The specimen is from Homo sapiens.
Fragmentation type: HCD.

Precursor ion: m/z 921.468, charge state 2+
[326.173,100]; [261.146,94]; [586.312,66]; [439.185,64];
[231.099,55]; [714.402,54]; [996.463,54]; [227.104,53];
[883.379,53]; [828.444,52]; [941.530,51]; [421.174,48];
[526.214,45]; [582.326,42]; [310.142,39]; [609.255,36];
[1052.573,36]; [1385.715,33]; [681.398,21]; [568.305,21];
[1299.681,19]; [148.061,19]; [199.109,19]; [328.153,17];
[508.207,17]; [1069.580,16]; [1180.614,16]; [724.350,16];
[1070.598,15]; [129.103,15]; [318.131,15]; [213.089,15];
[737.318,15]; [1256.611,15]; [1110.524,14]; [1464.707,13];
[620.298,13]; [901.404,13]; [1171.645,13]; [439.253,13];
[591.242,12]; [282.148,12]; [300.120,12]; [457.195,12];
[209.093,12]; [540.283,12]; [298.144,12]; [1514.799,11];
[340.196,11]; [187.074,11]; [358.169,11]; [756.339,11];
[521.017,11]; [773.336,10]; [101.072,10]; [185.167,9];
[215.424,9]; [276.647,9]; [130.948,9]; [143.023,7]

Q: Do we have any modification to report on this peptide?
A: No, there is none to report.

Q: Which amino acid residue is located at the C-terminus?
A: Glutamate, E.

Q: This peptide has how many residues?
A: Number of residues: 16.

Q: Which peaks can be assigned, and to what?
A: y1 +E 148.061 | y2 +L 261.146 | y5 +PEV 586.312 | y6 +K 714.402 | y7 +N 828.444 | y8 +L 941.530 | y9 +Q 1069.580 | y12 +STQ 1385.715 | y13 +E 1514.799 | b2 +EP 227.104 | b3 +T 328.153 | b4 +E 457.195 | b7 +STQ 773.336 | b8 +Q 901.404 | b11 +LNK 1256.611 | y5-H2O 568.305 | y9-NH3 1052.573 | y10-NH3 1180.614 | b2-H2O 209.093 | b3-H2O 310.142 | b4-H2O 439.185 | b5-H2O 526.214 | b8-H2O 883.379 | b9-H2O 996.463 | b10-H2O 1110.524 | b11-NH3++ 620.298 | b13-H2O 1464.707 | a2 199.109 | int TE-H2O 213.089 | int TE 231.099 | int TES-H2O 300.120 | int TES 318.131 | int PEV 326.173 | immonium Q 101.072

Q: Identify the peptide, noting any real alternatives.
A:
1. EPTESTQQLNKPEVLE | 99%

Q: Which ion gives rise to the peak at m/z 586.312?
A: m/z 586.312, ion y5, the last 5 residues (PEVLE), charge 1+.